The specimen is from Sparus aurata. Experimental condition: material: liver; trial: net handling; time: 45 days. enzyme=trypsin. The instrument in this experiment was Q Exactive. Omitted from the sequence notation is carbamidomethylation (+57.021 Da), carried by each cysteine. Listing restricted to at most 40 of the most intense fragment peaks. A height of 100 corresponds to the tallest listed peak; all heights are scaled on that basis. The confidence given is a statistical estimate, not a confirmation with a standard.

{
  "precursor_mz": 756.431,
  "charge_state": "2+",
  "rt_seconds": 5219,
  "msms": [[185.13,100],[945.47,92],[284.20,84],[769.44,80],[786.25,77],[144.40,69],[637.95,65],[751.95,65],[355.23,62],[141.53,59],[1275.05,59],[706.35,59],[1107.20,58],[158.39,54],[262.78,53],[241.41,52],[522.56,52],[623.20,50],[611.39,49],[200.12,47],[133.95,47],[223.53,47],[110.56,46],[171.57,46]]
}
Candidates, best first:
1. LAVAVLNTQEIGGAR - strong, 90%
Molecular formula: C65H114N20O21
Monoisotopic mass: 1510.8467 Da
Matched intensity: 23%
Source protein: Alpha-galactosidase (GLA, A0A671X670)
Protein positions: 338-352
Species: Sparus aurata
Observed mass: 1510.847 Da
Peak identities:
  185.13 b2
  284.20 b3
  355.23 b4
  945.47 y9